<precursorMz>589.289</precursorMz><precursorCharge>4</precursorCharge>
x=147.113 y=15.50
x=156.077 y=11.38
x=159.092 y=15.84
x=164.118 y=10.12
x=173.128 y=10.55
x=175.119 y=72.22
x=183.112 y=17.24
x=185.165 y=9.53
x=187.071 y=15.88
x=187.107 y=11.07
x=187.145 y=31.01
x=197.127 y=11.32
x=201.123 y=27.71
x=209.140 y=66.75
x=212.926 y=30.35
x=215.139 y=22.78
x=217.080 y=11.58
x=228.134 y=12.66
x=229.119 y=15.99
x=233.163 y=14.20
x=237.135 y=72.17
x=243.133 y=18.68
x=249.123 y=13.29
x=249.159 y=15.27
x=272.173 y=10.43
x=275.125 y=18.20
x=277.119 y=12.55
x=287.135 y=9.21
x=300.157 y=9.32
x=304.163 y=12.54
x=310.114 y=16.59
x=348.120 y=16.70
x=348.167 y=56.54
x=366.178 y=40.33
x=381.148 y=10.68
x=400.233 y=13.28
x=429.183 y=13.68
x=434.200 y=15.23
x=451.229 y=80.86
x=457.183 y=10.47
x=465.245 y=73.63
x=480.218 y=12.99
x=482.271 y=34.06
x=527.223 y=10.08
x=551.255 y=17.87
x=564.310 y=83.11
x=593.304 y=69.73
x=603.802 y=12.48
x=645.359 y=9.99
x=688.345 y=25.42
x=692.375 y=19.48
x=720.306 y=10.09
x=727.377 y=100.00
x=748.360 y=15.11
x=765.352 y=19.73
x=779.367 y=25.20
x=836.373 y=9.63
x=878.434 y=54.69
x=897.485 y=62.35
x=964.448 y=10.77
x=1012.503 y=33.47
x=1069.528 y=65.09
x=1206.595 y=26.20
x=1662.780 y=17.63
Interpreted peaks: 175.119 [y1 +R]; 304.163 [y2 +E]; 451.229 [y3 +F]; 564.310 [y4 +L]; 727.377 [y5 +Y]; 897.485 [y7 +AV]; 1012.503 [y8 +N[Deamidated]]; 1069.528 [y9 +G]; 1206.595 [y10 +H]; 603.802 [y10²⁺]; 1662.780 [y14]; 237.135 [b2 +HV]; 366.178 [b3 +E]; 465.245 [b4 +V]; 593.304 [b5 +Q]; 692.375 [b6 +V]; 287.135 [y2-NH3]; 434.200 [y3-NH3]; 348.167 [b3-H2O]; 209.140 [a2]; 187.071 [internal N[Deamidated]A]; 201.123 [internal VE-CO]; 228.134 [internal VQ]; 229.119 [internal VE]; 249.123 [internal FE-CO]; 275.125 [internal HH]; 277.119 [internal FE]; 310.114 [internal GDH]; 457.183 [internal FGDH]
Sequences that fit:
* HVEVQVFGDHHGN[Deamidated]AVYLFER | 0.99
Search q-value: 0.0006 | Protein: Methylcrotonoyl-CoA carboxylase subunit alpha, mitochondrial (MCCC1, Q96RQ3) | Position in protein: 255-274 | Residues whose order the peaks leave open: H1-V2, F7-H10, A14-V15

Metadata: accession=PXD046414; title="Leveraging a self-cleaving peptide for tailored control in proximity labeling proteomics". Derived from Homo sapiens. Recorded for this sample: material: cells; extract: streptavidin pull-down of biotinylated proteins. For digestion, trypsin was used. Instrument: Q Exactive HF. These are deconvoluted peaks, so an ion of higher charge, the precursor included, can appear at its 1+ m/z.